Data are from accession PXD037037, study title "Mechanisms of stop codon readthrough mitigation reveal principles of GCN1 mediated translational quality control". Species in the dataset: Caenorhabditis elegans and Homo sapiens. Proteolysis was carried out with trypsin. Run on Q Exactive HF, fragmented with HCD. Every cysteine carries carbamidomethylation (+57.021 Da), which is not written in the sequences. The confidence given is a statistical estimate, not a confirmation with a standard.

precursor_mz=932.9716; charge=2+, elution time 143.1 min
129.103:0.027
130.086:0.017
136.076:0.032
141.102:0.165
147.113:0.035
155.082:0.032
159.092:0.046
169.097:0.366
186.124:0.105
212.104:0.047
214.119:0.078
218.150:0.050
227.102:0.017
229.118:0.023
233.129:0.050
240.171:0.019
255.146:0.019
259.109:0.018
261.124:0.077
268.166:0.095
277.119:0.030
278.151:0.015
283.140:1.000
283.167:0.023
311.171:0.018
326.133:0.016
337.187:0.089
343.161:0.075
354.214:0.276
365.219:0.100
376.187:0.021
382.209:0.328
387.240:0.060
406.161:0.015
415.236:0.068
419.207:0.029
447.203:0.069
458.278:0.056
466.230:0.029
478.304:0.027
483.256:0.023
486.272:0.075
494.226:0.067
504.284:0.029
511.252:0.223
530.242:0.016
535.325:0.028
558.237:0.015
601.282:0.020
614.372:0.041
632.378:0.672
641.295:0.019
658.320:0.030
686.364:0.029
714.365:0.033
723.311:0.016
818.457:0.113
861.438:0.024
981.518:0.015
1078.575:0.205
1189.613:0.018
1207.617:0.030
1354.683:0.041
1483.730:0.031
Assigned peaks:
| m/z | ion |
|---|---|
| 129.103 | y1-H2O |
| 130.086 | y1-NH3 |
| 136.076 | Imm-Y |
| 141.102 | a2 |
| 147.113 | y1 |
| 155.082 | PG internal |
| 159.092 | Imm-W |
| 169.097 | b2 |
| 186.124 | NV-CO internal |
| 214.119 | NV internal |
| 218.150 | y2 |
| 227.102 | EP internal |
| 229.118 | VE internal |
| 233.129 | PY-CO internal |
| 255.146 | a3 |
| 259.109 | EF-H2O internal |
| 261.124 | PY internal |
| 268.166 | PGL internal |
| 277.119 | EF internal |
| 283.140 | b3 |
| 343.161 | NVE internal |
| 354.214 | a4 |
| 365.219 | y3 |
| 376.187 | VEF internal |
| 382.209 | b4 |
| 406.161 | EFE internal |
| 415.236 | PGLF internal |
| 447.203 | PYW internal |
| 478.304 | y4 |
| 483.256 | a5 |
| 486.272 | PGLFA internal |
| 494.226 | b5-NH3 |
| 511.252 | b5 |
| 535.325 | y5 |
| 601.282 | PYWPG internal |
| 632.378 | y6 |
| 641.295 | b6-NH3 |
| 658.320 | b6 |
| 714.365 | PYWPGL internal |
| 818.457 | y7 |
| 981.518 | y8 |
| 1078.575 | y9 |
| 1189.613 | y10-H2O |
| 1207.617 | y10 |
| 1354.683 | y11 |
| 1483.730 | y12 |
Proposed peptide: [+26.0157]-AANVEFEPYWPGLFAK (0.90)
Modified residues: an acetaldehyde adduct on the N-terminus | Theoretical neutral mass: 1863.9196 Da | Precursor error: +4.9 ppm | Matched intensity: 90% | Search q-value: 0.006 | Taxon: Caenorhabditis elegans | Measured neutral mass: 1863.929 Da